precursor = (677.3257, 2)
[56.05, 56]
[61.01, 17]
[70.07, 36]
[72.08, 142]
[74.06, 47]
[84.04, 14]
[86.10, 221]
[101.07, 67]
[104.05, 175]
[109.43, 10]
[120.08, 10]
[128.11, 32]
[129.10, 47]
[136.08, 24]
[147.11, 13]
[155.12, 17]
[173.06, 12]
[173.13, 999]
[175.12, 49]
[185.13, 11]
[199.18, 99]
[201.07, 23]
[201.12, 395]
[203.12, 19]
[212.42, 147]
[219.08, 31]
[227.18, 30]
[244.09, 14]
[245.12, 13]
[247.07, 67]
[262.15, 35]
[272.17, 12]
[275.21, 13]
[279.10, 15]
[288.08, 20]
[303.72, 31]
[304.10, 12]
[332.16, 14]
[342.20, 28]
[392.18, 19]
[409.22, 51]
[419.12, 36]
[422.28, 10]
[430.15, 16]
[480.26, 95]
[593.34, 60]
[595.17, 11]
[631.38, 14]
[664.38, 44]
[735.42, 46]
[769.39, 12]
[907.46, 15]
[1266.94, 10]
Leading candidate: TVMDGDAALAFSR
Est. probability: 99%
Other possibilities: none
PTMs: none
Elemental formula: C57H92N16O20S
Theoretical neutral mass: 1352.6395 Da
Precursor error: -1.9 ppm
Share of listed intensity explained: 76%
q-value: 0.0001
Organism: Fructobacillus tropaeoli
Precursor neutral mass: 1352.637 Da
Order not shown by the fragments: T1-V2, G5-D6
Ions assigned:
- 72.08: immonium V
- 74.06: a1
- 86.10: immonium L/I
- 104.05: immonium M
- 120.08: immonium F
- 173.06: int DG
- 173.13: a2
- 175.12: y1
- 185.13: int AL
- 201.12: b2
- 219.08: int MD-CO
- 244.09: int GDA
- 245.12: y2-NH3
- 247.07: int MD
- 262.15: y2
- 288.08: int DGD
- 304.10: int MDG
- 332.16: b3
- 409.22: y3
- 419.12: int MDGD
- 480.26: y4
- 593.34: y5
- 664.38: y6
- 735.42: y7
- 907.46: y9

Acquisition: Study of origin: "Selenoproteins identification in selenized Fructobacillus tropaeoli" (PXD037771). The sample under study is from Fructobacillus tropaeoli. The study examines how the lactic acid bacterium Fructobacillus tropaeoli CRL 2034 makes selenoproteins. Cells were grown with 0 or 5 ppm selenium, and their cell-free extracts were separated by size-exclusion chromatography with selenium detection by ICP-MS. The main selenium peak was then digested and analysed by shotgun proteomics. Sample conditions: strain: CRL 2034; material: cell-free extract; medium: MRSf; time: 24 h growth; extract: size-exclusion chromatography selenium peak fraction, trypsin digest. Cleaved with trypsin. Instrument: Q Exactive HF; fragmentation: HCD.